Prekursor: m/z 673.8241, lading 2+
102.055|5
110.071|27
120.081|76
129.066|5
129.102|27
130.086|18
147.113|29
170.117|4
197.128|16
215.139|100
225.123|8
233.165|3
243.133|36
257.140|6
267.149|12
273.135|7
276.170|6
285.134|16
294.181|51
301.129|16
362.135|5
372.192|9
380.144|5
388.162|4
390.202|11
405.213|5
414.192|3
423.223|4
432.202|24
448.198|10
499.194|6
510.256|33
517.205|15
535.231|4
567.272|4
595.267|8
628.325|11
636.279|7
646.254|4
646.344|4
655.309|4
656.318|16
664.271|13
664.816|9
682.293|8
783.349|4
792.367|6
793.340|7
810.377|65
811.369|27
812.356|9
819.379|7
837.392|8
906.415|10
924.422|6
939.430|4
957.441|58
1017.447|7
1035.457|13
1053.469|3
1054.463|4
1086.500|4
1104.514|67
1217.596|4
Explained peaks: 102.055 = a(1), 110.071 = imm H, 120.081 = imm F, 129.102 = y(1)-H2O, 130.086 = y(1)-NH3, 147.113 = y(1), 215.139 = a(2), 225.123 = b(2)-H2O, 243.133 = b(2), 257.140 = internal-FH-CO, 273.135 = internal-HY-CO, 276.170 = y(2)-H2O, 285.134 = internal-FH, 294.181 = y(2), 301.129 = internal-HY, 362.135 = internal-YSE-H2O, 372.192 = b(3)-H2O, 380.144 = internal-YSE, 388.162 = internal-HYS, 390.202 = b(3), 405.213 = y(3)-H2O, 423.223 = y(3), 432.202 = internal-FFH, 448.198 = internal-FHY, 510.256 = y(4), 517.205 = internal-HYSE, 535.231 = internal-FHYS, 595.267 = internal-FFHY, 655.309 = y(5)-H2O, 656.318 = b(5)-H2O, 664.816 = prec-H2O^2, 792.367 = y(6)-H2O, 810.377 = y(6), 819.379 = b(6)-H2O, 837.392 = b(6), 906.415 = b(7)-H2O, 924.422 = b(7), 939.430 = y(7)-H2O, 957.441 = y(7), 1035.457 = b(8)-H2O, 1053.469 = b(8), 1086.500 = y(8)-H2O, 1104.514 = y(8), 1217.596 = y(9)
Possible identities: {"EIFFHYSEFK": 0.99}
Error: -0.5 ppm | Bond coverage: 8 of 9 | Precursor neutral mass: 1345.634 Da | Residues the ladder does not order: H5-Y6

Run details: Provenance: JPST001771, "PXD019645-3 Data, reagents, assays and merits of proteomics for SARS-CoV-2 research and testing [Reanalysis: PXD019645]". Sample details: material: cells. Digested with trypsin. Instrument of acquisition: Orbitrap Fusion Lumos.